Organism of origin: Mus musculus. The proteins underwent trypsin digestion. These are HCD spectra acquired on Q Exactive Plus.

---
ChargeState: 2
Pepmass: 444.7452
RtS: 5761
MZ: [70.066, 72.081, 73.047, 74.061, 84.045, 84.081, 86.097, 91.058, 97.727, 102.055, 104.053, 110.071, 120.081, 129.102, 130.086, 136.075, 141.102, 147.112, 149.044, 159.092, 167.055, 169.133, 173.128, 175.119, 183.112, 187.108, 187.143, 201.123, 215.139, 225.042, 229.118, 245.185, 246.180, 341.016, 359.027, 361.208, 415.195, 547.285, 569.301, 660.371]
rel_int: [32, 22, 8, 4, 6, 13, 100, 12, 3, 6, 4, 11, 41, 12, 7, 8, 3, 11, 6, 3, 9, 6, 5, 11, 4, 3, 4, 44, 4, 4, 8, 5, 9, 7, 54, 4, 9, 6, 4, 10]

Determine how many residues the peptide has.
A total of 7 residues.

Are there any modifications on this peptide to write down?
No reportable modification.

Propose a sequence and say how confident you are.
- DILWDVK | 99%

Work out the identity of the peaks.
86.097	Imm-L/I
201.123	a2
72.081	Imm-V
84.081	Imm-K-NH3
129.102	y1-H2O
147.112	y1
660.371	y5
246.180	y2
415.195	internal-LWD
229.118	b2
130.086	y1-NH3
547.285	y4
361.208	y3
159.092	Imm-W